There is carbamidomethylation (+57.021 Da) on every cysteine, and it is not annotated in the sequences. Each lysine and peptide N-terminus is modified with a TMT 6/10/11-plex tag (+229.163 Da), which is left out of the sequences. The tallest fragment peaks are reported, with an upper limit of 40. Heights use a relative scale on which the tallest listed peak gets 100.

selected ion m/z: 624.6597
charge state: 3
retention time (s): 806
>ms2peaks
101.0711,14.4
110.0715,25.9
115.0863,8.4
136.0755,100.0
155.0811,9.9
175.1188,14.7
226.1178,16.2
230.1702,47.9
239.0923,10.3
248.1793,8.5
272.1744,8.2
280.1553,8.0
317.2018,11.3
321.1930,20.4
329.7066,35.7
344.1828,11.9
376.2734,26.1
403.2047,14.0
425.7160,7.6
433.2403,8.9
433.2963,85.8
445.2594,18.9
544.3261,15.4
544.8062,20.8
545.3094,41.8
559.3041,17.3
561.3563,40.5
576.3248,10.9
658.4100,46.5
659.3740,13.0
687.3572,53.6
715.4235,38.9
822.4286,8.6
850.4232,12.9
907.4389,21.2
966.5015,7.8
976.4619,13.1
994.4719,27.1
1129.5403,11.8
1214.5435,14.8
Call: SQNQYGSYGPQGK (confidence 99%)
Elemental formula: C76[13C]8H128N20[15N]2O26 | Theoretical neutral mass: 1870.9579 Da | Precursor error: -0.3 ppm | Explained intensity: 75% | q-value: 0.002 | Species: Gallus gallus | Cleavage: one end was not made by the enzyme | Residues the ladder does not order: none
Fragment annotation: 101.0711: imm. Q, 136.0755: imm. Y, 155.0811: int(GP), 226.1178: int(PQ), 230.1702: tag ion, 317.2018: b1, 321.1930: y4-17(2+), 329.7066: y4(2+), 376.2734: y1, 433.2963: y2, 445.2594: b2, 544.3261: y3-17, 559.3041: b3, 561.3563: y3, 658.4100: y4, 687.3572: b4, 715.4235: y5, 822.4286: a5, 850.4232: b5, 907.4389: b6, 976.4619: b7-18, 994.4719: b7, 1214.5435: b9

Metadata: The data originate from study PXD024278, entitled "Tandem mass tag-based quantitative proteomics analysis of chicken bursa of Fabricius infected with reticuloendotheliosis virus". The sample analysed here came from Gallus gallus. Peptides were generated by digestion with trypsin. The mass spectrometer used was Q Exactive Plus, with HCD as the fragmentation method.